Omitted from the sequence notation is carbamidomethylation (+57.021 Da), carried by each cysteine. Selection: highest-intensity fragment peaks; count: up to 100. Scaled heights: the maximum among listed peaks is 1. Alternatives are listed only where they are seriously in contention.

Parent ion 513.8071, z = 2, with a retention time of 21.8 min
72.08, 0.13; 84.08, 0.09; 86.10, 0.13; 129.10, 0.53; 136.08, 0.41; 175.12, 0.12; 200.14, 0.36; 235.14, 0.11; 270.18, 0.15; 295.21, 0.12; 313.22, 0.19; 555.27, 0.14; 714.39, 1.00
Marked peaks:
* 72.08 = Imm-V
* 84.08 = Imm-K-NH3
* 86.10 = Imm-L/I
* 175.12 = y1
* 200.14 = b2
* 295.21 = b3-H2O
* 313.22 = b3
* 714.39 = y8
Peptide: AKLPGSAVAGR
Posterior probability: 90%
Modified residues: none
Calculated monoisotopic mass: 1025.5982 Da
Precursor error: +1.4 ppm
Explained intensity: 62%
Backbone bonds with an ion: 3 of 10
Measured neutral mass: 1025.600 Da
Residues the ladder does not order: A1-K2, P4-G10

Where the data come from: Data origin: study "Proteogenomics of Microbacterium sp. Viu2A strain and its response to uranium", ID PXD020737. Sample source (organism): Microbacterium sp. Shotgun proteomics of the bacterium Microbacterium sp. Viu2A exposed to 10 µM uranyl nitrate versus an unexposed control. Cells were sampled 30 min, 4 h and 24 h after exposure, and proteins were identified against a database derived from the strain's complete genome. The sample: strain: Viu2A. The peptides come from proteins digested with trypsin. The instrument was Q Exactive HF.